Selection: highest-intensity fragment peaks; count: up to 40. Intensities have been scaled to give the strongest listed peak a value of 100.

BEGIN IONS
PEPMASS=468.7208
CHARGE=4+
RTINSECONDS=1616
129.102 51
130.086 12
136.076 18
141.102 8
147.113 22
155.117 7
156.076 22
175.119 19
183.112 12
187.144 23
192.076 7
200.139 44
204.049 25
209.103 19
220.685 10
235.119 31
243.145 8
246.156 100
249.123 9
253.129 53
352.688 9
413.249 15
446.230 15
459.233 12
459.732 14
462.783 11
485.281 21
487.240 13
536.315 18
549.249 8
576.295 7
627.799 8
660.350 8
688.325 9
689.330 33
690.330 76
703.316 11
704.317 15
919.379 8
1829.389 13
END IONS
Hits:
1) NIAHQNKFGEDMPHPH: 90%
Monoisotopic mass: 1870.8533 Da
Precursor mass error: +0.4 ppm
Bond coverage: 5 of 15
Protein match: Protein deacetylase HDAC6 (HDAC6, Q9UBN7)
Order not fixed by the main ion series: N1-F8, G9-D11, P13-H14
Marked peaks: 156.076 y(1), 253.129 y(2), 487.240 y(4), 919.379 y(8), 627.799 b(11)^2, 235.119 y(2)-18, 200.139 a(2)

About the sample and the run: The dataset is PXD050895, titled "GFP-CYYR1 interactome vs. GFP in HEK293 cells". Origin (species): Homo sapiens. The sample: strain: HEK293; material: cell lysate; extract: GFP-Trap affinity pull-down. Proteolytic enzyme: trypsin. These are HCD spectra acquired on Q Exactive HF-X.